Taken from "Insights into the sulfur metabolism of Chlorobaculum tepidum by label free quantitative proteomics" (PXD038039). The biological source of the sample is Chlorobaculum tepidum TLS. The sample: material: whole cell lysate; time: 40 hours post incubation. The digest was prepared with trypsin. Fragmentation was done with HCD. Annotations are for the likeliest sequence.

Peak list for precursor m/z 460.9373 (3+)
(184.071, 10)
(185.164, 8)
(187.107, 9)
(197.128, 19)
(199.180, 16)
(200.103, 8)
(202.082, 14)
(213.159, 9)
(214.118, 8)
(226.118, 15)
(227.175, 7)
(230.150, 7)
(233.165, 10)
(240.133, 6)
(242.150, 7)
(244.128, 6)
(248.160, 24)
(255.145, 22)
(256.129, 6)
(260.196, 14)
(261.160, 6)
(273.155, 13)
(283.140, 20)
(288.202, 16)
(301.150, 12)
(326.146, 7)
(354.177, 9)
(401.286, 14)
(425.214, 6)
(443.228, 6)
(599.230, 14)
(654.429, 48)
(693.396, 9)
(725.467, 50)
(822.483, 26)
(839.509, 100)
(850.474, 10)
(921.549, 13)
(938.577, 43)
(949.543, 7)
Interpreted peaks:
288.202	y(2)+ +LR
401.286	y(3)+ +I
654.429	y(6)+ +GT[-18.0106]I
725.467	y(7)+ +A
839.509	y(8)+ +N
938.577	y(9)+ +V
200.103	b(3)+ +AAG
443.228	b(6)+ +GSV
822.483	y(8)-NH3+
921.549	y(9)-NH3+
326.146	b(5)-H2O+
425.214	b(6)-H2O+
184.071	GGS-H2O internal
187.107	SV internal
197.128	T[-18.0106]I internal
199.180	II-CO internal
202.082	GGS internal
214.118	VN internal
226.118	GSV-H2O internal
227.175	II internal
244.128	GSV internal
301.150	GGSV internal
Top hit: AAGGSVVNAGT[-18.0106]IILR
Match confidence: fairly high
Modified residues: dehydration on T11; Calculated mass: 1379.7885 Da; Precursor mass error: +1.1 ppm; Explained intensity: 69%; Cleavages seen: 7 of 14; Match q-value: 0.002; Source protein: Large ribosomal subunit protein bL27 (rpmA, Q8KCB7); Organism: Chlorobaculum tepidum; Order not fixed by the main ion series: A1-G3, G4-V6, G10-I12, L14-R15